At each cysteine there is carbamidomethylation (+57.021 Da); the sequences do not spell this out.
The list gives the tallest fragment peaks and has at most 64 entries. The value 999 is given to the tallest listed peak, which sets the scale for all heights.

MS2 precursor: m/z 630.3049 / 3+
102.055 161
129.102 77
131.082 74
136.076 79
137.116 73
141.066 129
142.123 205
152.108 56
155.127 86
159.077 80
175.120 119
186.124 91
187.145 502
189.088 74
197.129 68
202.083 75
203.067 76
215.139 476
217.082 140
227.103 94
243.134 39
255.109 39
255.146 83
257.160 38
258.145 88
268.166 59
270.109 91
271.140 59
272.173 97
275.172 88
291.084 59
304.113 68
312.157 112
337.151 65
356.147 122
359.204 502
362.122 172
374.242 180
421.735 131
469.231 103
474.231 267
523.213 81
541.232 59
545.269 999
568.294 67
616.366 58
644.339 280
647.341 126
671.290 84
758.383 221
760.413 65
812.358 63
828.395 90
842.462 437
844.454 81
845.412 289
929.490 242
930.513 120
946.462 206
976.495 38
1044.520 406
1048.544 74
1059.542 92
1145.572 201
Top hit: GTENGVNGTLTSNVADSPR (prob. 0.99)
PTMs: none
Formula: C75H125N25O32
Explained intensity: 40%
Source protein: Translocating chain-associated membrane protein 1 (TRAM1, Q15629)
Location: 349-367
Species: Homo sapiens
Neutral mass: 1887.893 Da
Residues whose order the peaks leave open: G1-T2, E3-T9
Fragment annotation:
102.055 161 Imm-E
129.102 77 ?
131.082 74 a2
136.076 79 ?
137.116 73 ?
141.066 129 b2-H2O
142.123 205 ?
152.108 56 ?
155.127 86 ?
159.077 80 b2
175.120 119 y1
186.124 91 ?
187.145 502 ?
189.088 74 ?
197.129 68 ?
202.083 75 ?
203.067 76 ?
215.139 476 ?
217.082 140 ?
227.103 94 ?
243.134 39 ?
255.109 39 ?
255.146 83 y2-NH3
257.160 38 ?
258.145 88 ?
268.166 59 ?
270.109 91 b3-H2O
271.140 59 int. NGV
272.173 97 y2
275.172 88 ?
291.084 59 ?
304.113 68 ?
312.157 112 ?
337.151 65 ?
356.147 122 ?
359.204 502 y3
362.122 172 ?
374.242 180 ?
421.735 131 ?
469.231 103 ?
474.231 267 y4
523.213 81 ?
541.232 59 b6-NH3
545.269 999 y5
568.294 67 ?
616.366 58 ?
644.339 280 y6
647.341 126 ?
671.290 84 ?
758.383 221 y7
760.413 65 ?
812.358 63 b9-H2O
828.395 90 ?
842.462 437 ?
844.454 81 ?
845.412 289 y8
929.490 242 ?
930.513 120 ?
946.462 206 y9
976.495 38 ?
1044.520 406 ?
1048.544 74 ?
1059.542 92 y10
1145.572 201 ?

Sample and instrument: Sample species: Homo sapiens. The proteins had been digested by trypsin. Fragmentation used: HCD.